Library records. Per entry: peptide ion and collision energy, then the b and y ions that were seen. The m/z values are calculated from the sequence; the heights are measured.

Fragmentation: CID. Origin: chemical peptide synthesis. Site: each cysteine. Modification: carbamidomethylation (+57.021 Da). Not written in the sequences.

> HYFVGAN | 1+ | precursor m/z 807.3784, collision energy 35
picco 261.119: 30 (y3)
picco 301.130: 190 (b2)
picco 360.188: 30 (y4)
picco 448.198: 240 (b3)
picco 507.256: 340 (y5)
picco 547.266: 529 (b4)
picco 604.288: 190 (b5)
picco 670.320: 90 (y6)
picco 675.325: 999 (b6)

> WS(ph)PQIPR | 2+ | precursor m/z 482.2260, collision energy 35
picco 175.119: 50 (y1)
picco 257.161: 10 (y4^2+)
picco 272.172: 999 (y2)
picco 305.687: 220 (y5^2+)
picco 354.085: 649 (b2)
picco 385.256: 100 (y3)
picco 389.186: 20 (y6^2+)
picco 451.138: 20 (b3)
picco 513.314: 80 (y4)
picco 579.196: 70 (b4)
picco 610.367: 999 (y5)
picco 692.280: 250 (b5)
picco 777.365: 60 (y6)
picco 789.333: 20 (b6)

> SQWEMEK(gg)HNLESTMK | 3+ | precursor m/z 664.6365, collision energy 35
picco 216.098: 110 (b2)
picco 379.201: 10 (y3)
picco 402.177: 50 (b3)
picco 466.233: 40 (y4)
picco 480.234: 50 (y8^2+)
picco 517.224: 20 (b7^2+)
picco 531.220: 30 (b4)
picco 585.753: 20 (b8^2+)
picco 595.276: 80 (y5)
picco 601.303: 160 (y9^2+)
picco 642.775: 70 (b9^2+)
picco 699.317: 70 (b10^2+)
picco 708.360: 30 (y6)
picco 731.345: 230 (y11^2+)
picco 763.838: 30 (b11^2+)
picco 791.303: 20 (b6)
picco 795.866: 260 (y12^2+)
picco 807.354: 20 (b12^2+)
picco 822.403: 50 (y7)
picco 857.878: 10 (b13^2+)
picco 888.906: 999 (y13^2+)
picco 923.398: 10 (b14^2+)
picco 952.935: 10 (y14^2+)
picco 959.461: 20 (y8)
picco 1033.441: 20 (b7)
picco 1201.599: 10 (y9)

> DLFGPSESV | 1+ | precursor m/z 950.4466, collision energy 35
picco 433.208: 30 (b4)
picco 518.246: 460 (y5)
picco 530.261: 20 (b5)
picco 575.267: 929 (y6)
picco 617.293: 70 (b6)
picco 722.336: 999 (y7)
picco 746.336: 909 (b7)
picco 833.368: 769 (b8)
picco 835.420: 50 (y8)

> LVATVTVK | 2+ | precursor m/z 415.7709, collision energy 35
picco 213.160: 340 (b2)
picco 284.197: 30 (b3)
picco 385.245: 10 (b4)
picco 446.297: 10 (y4)
picco 547.345: 50 (y5)
picco 618.382: 999 (y6)
picco 717.451: 30 (y7)

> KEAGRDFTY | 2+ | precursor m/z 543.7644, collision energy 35
picco 182.081: 370 (y1)
picco 258.145: 30 (b2)
picco 283.129: 100 (y2)
picco 329.182: 40 (b3)
picco 386.203: 10 (b4)
picco 402.704: 50 (b7^2+)
picco 430.197: 230 (y3)
picco 453.227: 999 (b8^2+)
picco 479.717: 20 (y8^2+)
picco 657.331: 270 (b6)
picco 701.325: 10 (y5)
picco 758.347: 130 (y6)
picco 804.400: 100 (b7)
picco 829.384: 619 (y7)
picco 905.448: 140 (b8)
picco 958.427: 719 (y8)

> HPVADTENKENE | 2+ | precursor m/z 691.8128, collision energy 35
picco 235.119: 380 (b2)
picco 262.103: 60 (y2)
picco 334.187: 20 (b3)
picco 391.146: 30 (y3)
picco 405.224: 50 (b4)
picco 496.743: 30 (b9^2+)
picco 519.241: 60 (y4)
picco 520.251: 160 (b5)
picco 561.265: 110 (b10^2+)
picco 574.757: 20 (y10^2+)
picco 618.286: 410 (b11^2+)
picco 621.299: 70 (b6)
picco 623.283: 999 (y11^2+)
picco 633.284: 140 (y5)
picco 750.342: 150 (b7)
picco 762.326: 40 (y6)
picco 863.374: 300 (y7)
picco 864.385: 200 (b8)
picco 978.401: 100 (y8)
picco 992.480: 150 (b9)
picco 1049.438: 300 (y9)
picco 1121.522: 50 (b10)
picco 1148.507: 719 (y10)
picco 1245.559: 200 (y11)

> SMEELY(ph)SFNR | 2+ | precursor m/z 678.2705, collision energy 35
picco 219.080: 60 (b2)
picco 289.162: 90 (y2)
picco 348.122: 120 (b3)
picco 436.230: 120 (y3)
picco 440.192: 120 (y6^2+)
picco 477.165: 150 (b4)
picco 504.713: 20 (y7^2+)
picco 523.262: 480 (y4)
picco 569.234: 340 (y8^2+)
picco 590.249: 260 (b5)
picco 634.755: 120 (y9^2+)
picco 766.292: 999 (y5)
picco 833.279: 240 (b6)
picco 879.376: 450 (y6)
picco 920.311: 70 (b7)
picco 1008.419: 170 (y7)
picco 1067.379: 80 (b8)
picco 1137.461: 160 (y8)
picco 1181.422: 110 (b9)

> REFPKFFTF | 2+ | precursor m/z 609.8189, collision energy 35
picco 267.134: 716 (y2)
picco 286.151: 150 (b2)
picco 329.687: 17 (b5^2+)
picco 403.221: 200 (b6^2+)
picco 414.202: 100 (y3)
picco 433.219: 833 (b3)
picco 467.247: 33 (y7^2+)
picco 476.756: 649 (b7^2+)
picco 527.279: 416 (b8^2+)
picco 530.272: 150 (b4)
picco 531.768: 33 (y8^2+)
picco 561.271: 67 (y4)
picco 658.367: 999 (b5)
picco 689.366: 50 (y5)
picco 786.419: 200 (y6)
picco 805.436: 749 (b6)
picco 933.487: 50 (y7)
picco 952.504: 682 (b7)
picco 1053.552: 33 (b8)
picco 1062.530: 17 (y8)

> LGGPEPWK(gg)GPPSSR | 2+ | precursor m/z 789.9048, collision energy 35
picco 262.151: 20 (y2)
picco 349.183: 20 (y3)
picco 446.236: 60 (y4)
picco 454.230: 130 (b5)
picco 514.767: 10 (y8^2+)
picco 543.289: 430 (y5)
picco 563.294: 480 (y9^2+)
picco 567.291: 10 (b10^2+)
picco 600.310: 999 (y6)
picco 659.333: 50 (b12^2+)
picco 676.341: 240 (y11^2+)
picco 702.849: 10 (b13^2+)
picco 704.852: 450 (y12^2+)
picco 733.363: 430 (y13^2+)
picco 737.362: 120 (b7)
picco 842.448: 240 (y7)
picco 979.500: 509 (b8)
picco 1028.527: 50 (y8)
picco 1036.521: 220 (b9)
picco 1125.580: 799 (y9)
picco 1133.574: 30 (b10)
picco 1230.627: 20 (b11)
picco 1254.623: 10 (y10)
picco 1317.659: 20 (b12)
picco 1404.691: 30 (b13)